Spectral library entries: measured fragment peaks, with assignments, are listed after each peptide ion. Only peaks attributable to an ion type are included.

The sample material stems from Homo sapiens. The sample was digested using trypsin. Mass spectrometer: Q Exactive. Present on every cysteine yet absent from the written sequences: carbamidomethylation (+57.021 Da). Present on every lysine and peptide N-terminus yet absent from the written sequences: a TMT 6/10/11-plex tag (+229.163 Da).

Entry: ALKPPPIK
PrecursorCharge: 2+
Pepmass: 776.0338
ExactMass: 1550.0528
{195.113, 5} = int PP
{230.170, 100} = intact tag
{273.213, 12} = a1
{301.207, 26} = b1
{308.196, 2} = int PPI
{376.276, 21} = y1
{386.297, 5} = a2
{405.250, 2} = int PPPI
{414.291, 16} = b2
{471.349, 1} = y2-H2O
{489.359, 3} = y2
{586.412, 24} = y3
{665.452, 2} = y4-H2O
{683.466, 41} = y4
{743.555, 14} = a3
{771.549, 18} = b3
{780.518, 24} = y5
{868.601, 2} = b4
Conf.: confident

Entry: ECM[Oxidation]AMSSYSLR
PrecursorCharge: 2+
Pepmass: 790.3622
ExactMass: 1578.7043
{104.053, 11} = M immonium
{112.087, 10} = R-NH3 immonium
{136.076, 51} = Y immonium
{158.092, 27} = y1-NH3
{175.119, 96} = y1
{230.170, 100} = intact tag
{271.177, 14} = y2-NH3
{288.203, 11} = y2
{331.217, 32} = a1
{358.210, 14} = y3-NH3
{359.213, 53} = b1
{491.247, 20} = a2
{519.241, 22} = b2
{521.271, 5} = y4-NH3
{538.299, 9} = y4
{602.279, 16} = b3-CH4SO
{625.327, 9} = y5
{673.319, 37} = b4-CH4SO
{712.360, 7} = y6
{737.317, 8} = b4
{804.357, 19} = b5-CH4SO
{843.399, 10} = y7
{914.444, 22} = y8
{978.426, 18} = b7-CH4SO
{997.479, 16} = y9-CH4SO
{1157.506, 29} = y10-CH4SO
{1228.509, 10} = b9-CH4SO
Conf.: confident

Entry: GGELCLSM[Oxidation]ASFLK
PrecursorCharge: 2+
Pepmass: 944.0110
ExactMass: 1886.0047
{230.170, 100} = intact tag
{287.192, 5} = b1
{376.276, 45} = y1
{445.261, 11} = a3
{473.256, 26} = b3
{489.361, 14} = y2
{558.346, 7} = a4
{586.340, 14} = b4
{636.427, 6} = y3
{718.377, 12} = a5
{723.461, 7} = y4
{746.373, 20} = b5
{859.449, 9} = b6
{918.492, 5} = a7
{946.489, 11} = b7
Conf.: confident

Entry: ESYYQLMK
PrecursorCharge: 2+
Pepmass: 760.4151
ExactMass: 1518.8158
{101.071, 3} = Q immonium
{136.076, 11} = Y immonium
{223.108, 4} = int SY-CO
{230.170, 100} = intact tag
{242.150, 2} = int QL
{251.103, 4} = int SY
{292.129, 8} = int YQ
{331.218, 24} = a1
{359.213, 35} = b1
{376.276, 38} = y1
{414.166, 3} = int SYY
{418.250, 12} = a2
{428.234, 4} = b2-H2O
{446.245, 39} = b2
{455.192, 3} = int YYQ
{507.316, 36} = y2
{542.225, 3} = int SYYQ
{581.313, 33} = y7++
{591.298, 6} = b3-H2O
{609.308, 49} = b3
{620.400, 25} = y3
{730.447, 2} = y4-H2O
{731.432, 8} = y4-NH3
{744.376, 22} = a4
{748.458, 17} = y4
{772.371, 42} = b4
{872.435, 21} = a5
{882.417, 3} = b5-H2O
{900.430, 71} = b5
{911.522, 16} = y5
{985.518, 8} = a6
{1013.514, 26} = b6
{1074.584, 8} = y6
{1144.557, 9} = b7
{1161.616, 12} = y7
Conf.: confident

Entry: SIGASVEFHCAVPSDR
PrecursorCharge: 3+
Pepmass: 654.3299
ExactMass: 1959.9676
{102.055, 10} = E immonium
{110.071, 100} = H immonium
{120.081, 38} = F immonium
{133.044, 4} = C(cam) immonium
{158.093, 5} = y1-NH3
{175.119, 44} = y1
{185.092, 4} = int PS
{204.080, 4} = int CA-CO
{230.170, 40} = intact tag
{232.075, 8} = int CA
{257.140, 6} = int FH-CO
{273.119, 4} = y2-NH3
{285.135, 13} = int FH
{289.208, 6} = a1
{298.097, 8} = int HC
{300.119, 5} = int PSD
{317.202, 20} = b1
{331.144, 7} = int CAV
{360.151, 6} = y3-NH3
{369.134, 5} = int HCA
{402.291, 6} = a2
{430.286, 15} = b2
{445.165, 4} = int FHC
{457.204, 27} = y4-NH3
{468.202, 7} = int HCAV
{474.231, 45} = y4
{487.308, 16} = b3
{530.350, 8} = a4
{558.345, 32} = b4
{573.299, 12} = y5
{627.366, 25} = b5-H2O
{644.336, 39} = y6
{716.451, 11} = a6
{726.434, 12} = b6-H2O
{744.446, 27} = b6
{804.367, 70} = y7
{845.492, 13} = a7
{873.488, 87} = b7
{941.425, 28} = y8
{992.561, 10} = a8
{1020.555, 30} = b8
{1088.494, 9} = y9
{1157.615, 8} = b9
{1217.537, 6} = y10
{1317.647, 6} = b10
Conf.: confident

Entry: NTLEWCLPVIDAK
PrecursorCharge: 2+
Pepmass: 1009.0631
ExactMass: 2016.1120
{133.043, 6} = C(cam) immonium
{159.092, 6} = W immonium
{169.134, 10} = int PV-CO
{197.129, 14} = int PV
{230.170, 87} = intact tag
{310.213, 6} = int LPV
{316.218, 14} = a1
{319.123, 3} = int WC-CO
{344.213, 43} = b1
{347.117, 5} = int WC
{371.176, 4} = int CLP
{376.276, 32} = y1
{417.266, 30} = a2
{425.240, 10} = int PVID
{427.251, 8} = b2-H2O
{445.261, 59} = b2
{447.313, 75} = y2
{458.149, 3} = int EWC-H2O
{476.161, 4} = int EWC
{530.351, 17} = a3
{540.335, 8} = b3-H2O
{558.345, 42} = b3
{562.340, 25} = y3
{659.393, 23} = a4
{675.424, 18} = y4
{687.388, 100} = b4
{774.492, 3} = y5
{845.473, 19} = a5
{853.530, 3} = y6-H2O
{855.455, 3} = b5-H2O
{871.546, 43} = y6
{873.467, 33} = b5
{984.629, 6} = y7
{1005.502, 25} = a6
{1015.483, 4} = b6-H2O
{1033.498, 41} = b6
{1118.591, 3} = a7
{1144.666, 4} = y8
{1146.582, 14} = b7
Conf.: confident